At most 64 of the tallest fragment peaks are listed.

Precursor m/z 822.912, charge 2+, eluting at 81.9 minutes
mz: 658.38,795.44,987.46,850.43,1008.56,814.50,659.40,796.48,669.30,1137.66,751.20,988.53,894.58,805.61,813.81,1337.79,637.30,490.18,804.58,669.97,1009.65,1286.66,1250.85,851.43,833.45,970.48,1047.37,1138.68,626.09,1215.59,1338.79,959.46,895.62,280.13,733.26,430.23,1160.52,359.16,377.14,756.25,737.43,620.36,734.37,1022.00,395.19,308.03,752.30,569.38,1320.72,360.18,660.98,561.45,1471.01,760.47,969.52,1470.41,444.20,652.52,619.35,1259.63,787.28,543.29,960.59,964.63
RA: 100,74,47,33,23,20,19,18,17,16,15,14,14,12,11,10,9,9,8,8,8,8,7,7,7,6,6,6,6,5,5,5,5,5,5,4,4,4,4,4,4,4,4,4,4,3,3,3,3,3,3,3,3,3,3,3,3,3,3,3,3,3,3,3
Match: [Carbamidomethyl]-SYSLENVHPMAALR
Estimated probability: 70%
Alternatives: -
What each peak is: [(359.16, "y3"), (430.23, "y4"), (561.45, "y5"), (658.38, "y6"), (795.44, "y7"), (894.58, "y8"), (1008.56, "y9"), (1137.66, "y10"), (569.38, "y10++"), (1337.79, "y12"), (669.30, "y12++"), (308.03, "b2"), (395.19, "b3"), (637.30, "b5"), (850.43, "b7"), (987.46, "b8"), (1215.59, "b10"), (1286.66, "b11"), (543.29, "y5-H2O"), (1320.72, "y12-NH3"), (377.14, "b3-H2O"), (490.18, "b4-H2O"), (619.35, "b5-H2O"), (733.26, "b6-H2O"), (833.45, "b7-NH3"), (969.52, "b8-H2O"), (970.48, "b8-NH3"), (280.13, "a2"), (959.46, "a8"), (751.20, "y13++ or b6"), (813.81, "precursor-H2O++"), (659.40, "y6 isotope"), (796.48, "y7 isotope"), (851.43, "b7 isotope"), (895.62, "y8 isotope"), (988.53, "b8 isotope"), (1009.65, "y9 isotope"), (1138.68, "y10 isotope"), (1338.79, "y12 isotope")]

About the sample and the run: Organism of origin: Bacillus subtilis subsp. subtilis str. 168. The protease here was trypsin. The spectra were recorded with CID fragmentation. Expect fragment mass errors of up to 0.5 m/z.